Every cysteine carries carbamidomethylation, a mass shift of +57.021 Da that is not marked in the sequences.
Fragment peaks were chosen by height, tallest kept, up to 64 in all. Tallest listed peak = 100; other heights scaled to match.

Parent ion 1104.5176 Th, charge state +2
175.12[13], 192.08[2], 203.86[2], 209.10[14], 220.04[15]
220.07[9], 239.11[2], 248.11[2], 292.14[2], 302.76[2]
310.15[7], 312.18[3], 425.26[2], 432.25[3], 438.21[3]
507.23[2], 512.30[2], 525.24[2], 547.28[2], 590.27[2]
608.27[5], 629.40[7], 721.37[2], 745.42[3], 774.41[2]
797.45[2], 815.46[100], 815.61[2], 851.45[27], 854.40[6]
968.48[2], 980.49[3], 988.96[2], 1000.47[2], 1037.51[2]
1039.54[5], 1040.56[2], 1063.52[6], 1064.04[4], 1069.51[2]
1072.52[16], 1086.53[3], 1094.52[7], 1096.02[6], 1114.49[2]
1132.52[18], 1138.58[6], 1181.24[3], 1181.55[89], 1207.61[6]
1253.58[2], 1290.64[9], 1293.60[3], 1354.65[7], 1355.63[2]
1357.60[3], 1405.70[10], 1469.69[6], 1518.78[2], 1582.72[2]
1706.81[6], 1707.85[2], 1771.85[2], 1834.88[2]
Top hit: AHTQSTIDM[Oxidation]LNEPQNSLHR
Confidence: 0.90
Modified residues: oxidation on M9
Monoisotopic mass: 2207.0389 Da
Precursor error: -8.3 ppm
Bond coverage: 15 of 18
Source protein: MICOS complex subunit (Mic26-27, Q9VEY5)
Location: 102-120
Precursor neutral mass: 2207.021 Da
Stretches of unproven order: A1-H2, T6-I7, P13-Q14
Fragment assignments:
* 175.12 = y(1)
* 209.10 = b(2)
* 292.14 = b(3)-H2O
* 310.15 = b(3)
* 312.18 = y(2)
* 425.26 = y(3)
* 438.21 = b(4)
* 507.23 = b(5)-H2O
* 512.30 = y(4)
* 525.24 = b(5)
* 608.27 = b(6)-H2O
* 721.37 = b(7)-H2O
* 851.45 = y(7)
* 854.40 = b(8)
* 968.48 = y(17)-CH4SO^2+
* 980.49 = y(8)
* 1000.47 = y(17)^2+
* 1072.52 = precursor-CH4SO^2+
* 1094.52 = y(9)
* 1096.02 = precursor-NH3^2+
* 1207.61 = y(10)
* 1293.60 = b(12)-CH4SO
* 1354.65 = y(11)
* 1357.60 = b(12)
* 1469.69 = y(12)
* 1582.72 = b(14)

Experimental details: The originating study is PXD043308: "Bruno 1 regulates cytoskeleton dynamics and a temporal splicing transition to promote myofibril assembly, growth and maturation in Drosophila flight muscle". The biological material was derived from Drosophila melanogaster. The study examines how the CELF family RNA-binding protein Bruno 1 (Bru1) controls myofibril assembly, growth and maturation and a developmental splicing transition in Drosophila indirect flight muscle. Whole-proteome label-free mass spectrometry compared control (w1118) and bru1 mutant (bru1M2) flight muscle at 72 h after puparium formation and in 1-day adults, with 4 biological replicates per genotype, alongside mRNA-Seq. Recorded for this sample: material: flight muscle. Protein digestion was performed with trypsin. Spectra were recorded on Q Exactive HF using HCD fragmentation.